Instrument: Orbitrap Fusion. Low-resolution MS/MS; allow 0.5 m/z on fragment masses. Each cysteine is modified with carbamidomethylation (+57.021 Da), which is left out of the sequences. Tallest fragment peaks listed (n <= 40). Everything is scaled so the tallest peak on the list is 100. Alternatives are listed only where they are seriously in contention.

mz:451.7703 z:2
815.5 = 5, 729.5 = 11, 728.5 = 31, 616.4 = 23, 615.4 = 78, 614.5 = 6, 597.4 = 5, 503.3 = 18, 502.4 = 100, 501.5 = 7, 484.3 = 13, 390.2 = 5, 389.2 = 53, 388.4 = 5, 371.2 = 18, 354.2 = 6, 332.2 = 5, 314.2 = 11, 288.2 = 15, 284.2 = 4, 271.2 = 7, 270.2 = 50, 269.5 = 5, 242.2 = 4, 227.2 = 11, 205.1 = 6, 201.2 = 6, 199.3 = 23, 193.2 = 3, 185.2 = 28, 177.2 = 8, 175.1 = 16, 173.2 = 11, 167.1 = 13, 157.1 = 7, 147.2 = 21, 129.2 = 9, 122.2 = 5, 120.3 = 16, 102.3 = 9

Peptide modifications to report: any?
Yes, it has a heavy SILAC label on R8.

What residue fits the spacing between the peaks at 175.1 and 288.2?
The spacing of 113.1 matches leucine or isoleucine (L/I), whose residue mass is 113.1.

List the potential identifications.
SSLLLGFR[Label:13C(6)15N(4)]
Estimated confidence: 99%

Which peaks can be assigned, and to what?
185.2 y1 +R[Label:13C(6)15N(4)]; 332.2 y2 +F; 389.2 y3 +G; 502.4 y4 +L; 615.4 y5 +L; 728.5 y6 +L; 815.5 y7 +S; 175.1 b2 +SS; 288.2 b3 +L; 167.1 y1-H2O; 314.2 y2-H2O; 371.2 y3-H2O; 484.3 y4-H2O; 597.4 y5-H2O; 157.1 b2-H2O; 270.2 b3-H2O; 147.2 a2; 120.3 imm(F); 390.2 y3 iso1; 503.3 y4 iso1; 616.4 y5 iso1; 729.5 y6 iso1

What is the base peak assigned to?
The m/z 502.4 peak is y4, meaning the last 4 residues (LGFR), charge 1+.

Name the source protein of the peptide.
Leucine-rich PPR motif-containing protein, mitochondrial (LRPPRC, P42704), residues 542 to 549.

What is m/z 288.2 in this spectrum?
The ion b3 gives the peak at m/z 288.2; it corresponds to the first 3 residues (SSL), charge 1+.

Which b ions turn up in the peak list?
b2 and b3.